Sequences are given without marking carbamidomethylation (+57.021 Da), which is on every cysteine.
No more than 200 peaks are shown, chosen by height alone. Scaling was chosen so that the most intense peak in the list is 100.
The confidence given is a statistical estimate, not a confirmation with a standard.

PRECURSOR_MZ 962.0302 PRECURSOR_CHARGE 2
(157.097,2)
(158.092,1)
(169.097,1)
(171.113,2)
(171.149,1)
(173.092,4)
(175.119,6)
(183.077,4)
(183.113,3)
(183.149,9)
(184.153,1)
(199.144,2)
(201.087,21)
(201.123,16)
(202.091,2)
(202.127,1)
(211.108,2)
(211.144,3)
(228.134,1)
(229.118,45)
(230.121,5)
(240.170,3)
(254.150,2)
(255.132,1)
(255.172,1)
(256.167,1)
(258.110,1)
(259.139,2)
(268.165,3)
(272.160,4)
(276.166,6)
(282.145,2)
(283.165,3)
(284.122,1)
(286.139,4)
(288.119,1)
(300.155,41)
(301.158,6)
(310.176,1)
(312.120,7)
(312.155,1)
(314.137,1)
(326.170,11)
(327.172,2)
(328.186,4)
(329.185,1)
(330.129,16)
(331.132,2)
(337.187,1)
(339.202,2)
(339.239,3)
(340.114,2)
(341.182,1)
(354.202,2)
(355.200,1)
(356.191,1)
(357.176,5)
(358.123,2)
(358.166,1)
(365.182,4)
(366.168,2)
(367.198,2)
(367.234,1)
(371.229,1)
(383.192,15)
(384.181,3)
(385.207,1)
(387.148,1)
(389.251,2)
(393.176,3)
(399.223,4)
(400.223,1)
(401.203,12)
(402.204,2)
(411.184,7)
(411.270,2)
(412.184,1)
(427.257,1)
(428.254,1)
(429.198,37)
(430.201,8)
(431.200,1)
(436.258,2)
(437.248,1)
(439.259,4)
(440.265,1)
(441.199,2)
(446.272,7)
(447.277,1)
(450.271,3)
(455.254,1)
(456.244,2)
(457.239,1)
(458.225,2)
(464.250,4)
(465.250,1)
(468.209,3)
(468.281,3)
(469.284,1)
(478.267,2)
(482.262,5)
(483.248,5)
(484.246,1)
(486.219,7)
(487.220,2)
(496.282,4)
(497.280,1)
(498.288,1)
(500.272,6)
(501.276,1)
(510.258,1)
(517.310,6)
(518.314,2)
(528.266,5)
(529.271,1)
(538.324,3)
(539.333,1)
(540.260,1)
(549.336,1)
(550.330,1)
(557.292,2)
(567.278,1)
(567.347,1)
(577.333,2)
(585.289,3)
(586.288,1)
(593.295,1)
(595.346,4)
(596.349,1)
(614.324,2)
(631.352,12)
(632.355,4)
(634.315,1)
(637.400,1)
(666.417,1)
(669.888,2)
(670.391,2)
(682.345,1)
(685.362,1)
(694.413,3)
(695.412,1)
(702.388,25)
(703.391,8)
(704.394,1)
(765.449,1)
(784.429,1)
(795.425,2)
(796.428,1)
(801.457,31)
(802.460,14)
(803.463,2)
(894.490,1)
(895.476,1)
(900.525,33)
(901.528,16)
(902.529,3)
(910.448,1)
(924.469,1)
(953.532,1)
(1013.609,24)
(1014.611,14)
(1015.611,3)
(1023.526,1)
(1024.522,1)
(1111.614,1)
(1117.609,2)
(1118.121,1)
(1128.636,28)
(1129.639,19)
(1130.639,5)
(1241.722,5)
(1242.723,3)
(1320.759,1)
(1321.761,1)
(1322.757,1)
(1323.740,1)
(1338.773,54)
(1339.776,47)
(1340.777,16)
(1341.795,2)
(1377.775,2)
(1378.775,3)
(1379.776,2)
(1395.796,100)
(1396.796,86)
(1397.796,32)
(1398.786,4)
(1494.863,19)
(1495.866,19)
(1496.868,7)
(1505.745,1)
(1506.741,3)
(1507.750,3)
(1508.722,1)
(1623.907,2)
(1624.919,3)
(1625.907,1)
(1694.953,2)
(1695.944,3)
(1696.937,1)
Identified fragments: 175.119 (y1), 276.166 (y2), 389.251 (y3), 446.272 (y4), 517.310 (y5), 631.352 (y6), 702.388 (y7), 801.457 (y8), 900.525 (y9), 1013.609 (y10), 1128.636 (y11), 1241.722 (y12), 1338.773 (y13), 669.888 (y13++), 1395.796 (y14), 1494.863 (y15), 1623.907 (y16), 1694.953 (y17), 229.118 (b2), 300.155 (b3), 429.198 (b4), 528.266 (b5), 585.289 (b6), 682.345 (b7), 795.425 (b8), 910.448 (b9), 1023.526 (b10), 158.092 (y1-NH3), 259.139 (y2-NH3), 614.324 (y6-NH3), 685.362 (y7-NH3), 784.429 (y8-NH3), 1111.614 (y11-NH3), 1320.759 (y13-H2O), 1377.775 (y14-H2O), 1378.775 (y14-NH3), 211.108 (b2-H2O), 282.145 (b3-H2O), 411.184 (b4-H2O), 510.258 (b5-H2O), 567.278 (b6-H2O), 201.123 (a2), 272.160 (a3), 401.203 (a4), 500.272 (a5), 557.292 (a6), 157.097 (int VG), 171.113 (int VA), 171.149 (int VV-CO), 173.092 (int EA-CO), 183.077 (int EA-H2O), 183.149 (int PI-CO), 199.144 (int VV), 201.087 (int EA), 211.144 (int PI), 254.150 (int VGP), 268.165 (int GPI), 286.139 (int EVG), 312.120 (int EAE-H2O), 326.170 (int PID), 328.186 (int DIV), 330.129 (int EAE), 356.191 (int VANA), 357.176 (int AEVG), 367.234 (int VGPI), 383.192 (int EVGP), 427.257 (int DIVV), 538.324 (int PIDIV), 184.153 (int PI-CO iso1), 202.091 (int EA iso1), 202.127 (a2 iso1), 230.121 (b2 iso1), 301.158 (b3 iso1), 327.172 (int PID iso1), 331.132 (int EAE iso1), 402.204 (a4 iso1), 412.184 (b4-H2O iso1), 430.201 (b4 iso1), 447.277 (y4 iso1), 501.276 (a5 iso1), 518.314 (y5 iso1), 529.271 (b5 iso1), 586.288 (b6 iso1), 632.355 (y6 iso1), 670.391 (y13++ iso1), 703.391 (y7 iso1), 704.394 (y7 iso2), 796.428 (b8 iso1), 802.460 (y8 iso1), 803.463 (y8 iso2), 901.528 (y9 iso1), 902.529 (y9 iso2), 1014.611 (y10 iso1), 1015.611 (y10 iso2), 1024.522 (b10 iso1), 1129.639 (y11 iso1), 1130.639 (y11 iso2), 1242.723 (y12 iso1), 1339.776 (y13 iso1), 1340.777 (y13 iso2), 1379.776 (y14-NH3 iso1), 1396.796 (y14 iso1), 1397.796 (y14 iso2), 1495.866 (y15 iso1), 1496.868 (y15 iso2), 1624.919 (y16 iso1), 1695.944 (y17 iso1), 1696.937 (y17 iso2)
Sequence: VEAEVGPIDIVVANAGITR (confidence 0.99)
Mass error: -0.8 ppm
Matched intensity: 86%
Bond coverage: 17 of 18
Source protein: Acetoacetyl-CoA reductase (phbB, Q5LXA9)
Position in protein: 69-87
Species: Ruegeria pomeroyi

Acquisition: The study's record names Alteromonas macleodii and Ruegeria pomeroyi DSS-3. Two copiotrophic marine bacteria, Ruegeria pomeroyi DSS-3 and Alteromonas macleodii MIT1002, were grown in batch culture on glucose, acetate, or both at equal carbon equivalents. Growth, uptake, respiration and gene and protein expression were followed through the growth cycle to understand determinants of bacterial growth and carbon use efficiency. Proteomes of biological triplicates were measured by label-free LC-MS/MS. Sample details: strain: DSS-3; material: cells; medium: glucose + acetate. Digestion enzyme: trypsin. The instrument in this experiment was Orbitrap Fusion.